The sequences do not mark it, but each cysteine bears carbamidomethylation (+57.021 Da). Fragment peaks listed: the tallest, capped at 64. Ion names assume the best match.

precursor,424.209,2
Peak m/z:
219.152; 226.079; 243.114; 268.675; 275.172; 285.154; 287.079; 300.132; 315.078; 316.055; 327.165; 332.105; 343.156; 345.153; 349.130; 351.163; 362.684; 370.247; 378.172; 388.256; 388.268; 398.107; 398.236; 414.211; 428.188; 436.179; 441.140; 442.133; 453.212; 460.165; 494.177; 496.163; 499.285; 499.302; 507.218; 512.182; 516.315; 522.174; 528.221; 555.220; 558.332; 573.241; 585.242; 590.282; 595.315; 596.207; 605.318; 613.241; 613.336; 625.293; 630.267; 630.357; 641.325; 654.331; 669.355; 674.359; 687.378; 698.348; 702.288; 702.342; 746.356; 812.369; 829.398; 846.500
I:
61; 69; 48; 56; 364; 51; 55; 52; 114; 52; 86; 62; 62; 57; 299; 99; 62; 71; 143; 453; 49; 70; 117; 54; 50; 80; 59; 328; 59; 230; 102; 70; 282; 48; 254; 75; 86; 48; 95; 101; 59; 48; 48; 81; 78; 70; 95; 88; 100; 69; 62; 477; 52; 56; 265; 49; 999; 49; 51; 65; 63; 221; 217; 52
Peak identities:
y3	275.172
y4	388.256
y5	516.315
y6	630.357
y7	687.378
b3	332.105
b4	460.165
b5	573.241
b6	630.267
y4-18	370.247
y5-17	499.285
y6-17	613.336
b3-17	315.078
b6-17	613.241
internal-GNQ	300.132
Possible identities:
#1 CGNQIGAK (0.99)
Chemical formula: C33H58N12O12S
Calculated mass: 846.4018 Da
Intensity explained: 44%
Backbone bonds with an ion: 6 of 7
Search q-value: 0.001
Peptide ends: one end was not made by the enzyme
Order not shown by the fragments: A7-K8

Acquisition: This sample is of Mus musculus origin. Conditions of this sample: material: bone marrow myeloma cells; treatment: immunoprecipitation with anti-YBX1 antibody; extract: YBX1 immunoprecipitate, in-gel trypsin digest. The proteins had been digested by trypsin. Instrument = Q Exactive HF; fragmentation = CID.